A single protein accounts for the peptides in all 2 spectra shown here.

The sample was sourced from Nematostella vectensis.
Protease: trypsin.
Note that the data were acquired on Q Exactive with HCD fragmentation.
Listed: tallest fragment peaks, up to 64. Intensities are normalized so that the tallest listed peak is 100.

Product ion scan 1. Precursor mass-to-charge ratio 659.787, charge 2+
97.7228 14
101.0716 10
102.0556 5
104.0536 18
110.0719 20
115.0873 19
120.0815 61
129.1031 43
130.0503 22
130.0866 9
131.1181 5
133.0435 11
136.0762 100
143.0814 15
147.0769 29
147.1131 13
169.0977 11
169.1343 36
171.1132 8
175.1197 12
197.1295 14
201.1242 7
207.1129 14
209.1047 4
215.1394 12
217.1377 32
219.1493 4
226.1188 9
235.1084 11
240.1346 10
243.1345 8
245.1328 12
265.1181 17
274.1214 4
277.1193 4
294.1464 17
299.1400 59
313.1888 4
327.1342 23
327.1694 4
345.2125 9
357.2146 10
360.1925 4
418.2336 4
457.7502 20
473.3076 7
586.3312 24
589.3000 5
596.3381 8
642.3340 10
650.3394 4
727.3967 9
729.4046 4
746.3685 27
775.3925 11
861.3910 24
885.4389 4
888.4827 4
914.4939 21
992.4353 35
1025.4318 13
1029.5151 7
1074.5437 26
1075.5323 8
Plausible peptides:
1. YYMDC(cam)PSNLR (0.99)
Fragment matches: Imm-Y (136.0762); a2 (299.1400); y8 (992.4353); y6 (746.3685); y7 (861.3910); y5 (586.3312); b2 (327.1342); Imm-M (104.0536); y1 (175.1197); Imm-C(cam) (133.0435)

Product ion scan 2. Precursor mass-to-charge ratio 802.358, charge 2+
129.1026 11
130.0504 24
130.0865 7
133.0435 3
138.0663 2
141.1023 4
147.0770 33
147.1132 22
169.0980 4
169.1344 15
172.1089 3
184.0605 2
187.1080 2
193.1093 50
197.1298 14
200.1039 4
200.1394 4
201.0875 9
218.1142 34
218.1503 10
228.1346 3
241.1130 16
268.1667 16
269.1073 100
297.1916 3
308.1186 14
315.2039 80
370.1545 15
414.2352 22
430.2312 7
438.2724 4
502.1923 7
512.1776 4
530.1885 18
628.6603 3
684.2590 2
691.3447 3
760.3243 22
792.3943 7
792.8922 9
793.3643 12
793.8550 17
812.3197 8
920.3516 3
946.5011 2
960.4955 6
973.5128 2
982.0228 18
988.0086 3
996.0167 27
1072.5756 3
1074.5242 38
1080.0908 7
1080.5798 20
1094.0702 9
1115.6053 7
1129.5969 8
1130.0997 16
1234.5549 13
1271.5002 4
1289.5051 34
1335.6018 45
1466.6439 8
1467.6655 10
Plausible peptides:
1. HMTC(cam)PGQTNFDPAK (0.99)
Fragment matches: b2 (269.1073); y3 (315.2039); y12 (1335.6018); y10 (1074.5242); b11 (1289.5051); y1 (147.1132); b4 (530.1885); a2 (241.1130); b3 (370.1545); y11 (1234.5549); y1-H2O (129.1026); y2 (218.1503); b7 (812.3197); y13 (1466.6439); a4 (502.1923); y4 (430.2312); y1-NH3 (130.0865); y7 (792.3943); int. PA-CO (141.1023); int. PA (169.0980); b4-H2O (512.1776); b11-H2O (1271.5002); y2-H2O (200.1394); y6 (691.3447); Imm-C(cam) (133.0435); y3-H2O (297.1916); b6 (684.2590)

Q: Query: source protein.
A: Chitin-binding type-2 domain-containing protein (NEMVEDRAFT_v1g180912, A7RQV4).

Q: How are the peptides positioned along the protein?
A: HMTCPGQTNFDPAK (126-139), YYMDCPSNLR (267-276).

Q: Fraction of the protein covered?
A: 24 of the 508 residues, or 5%.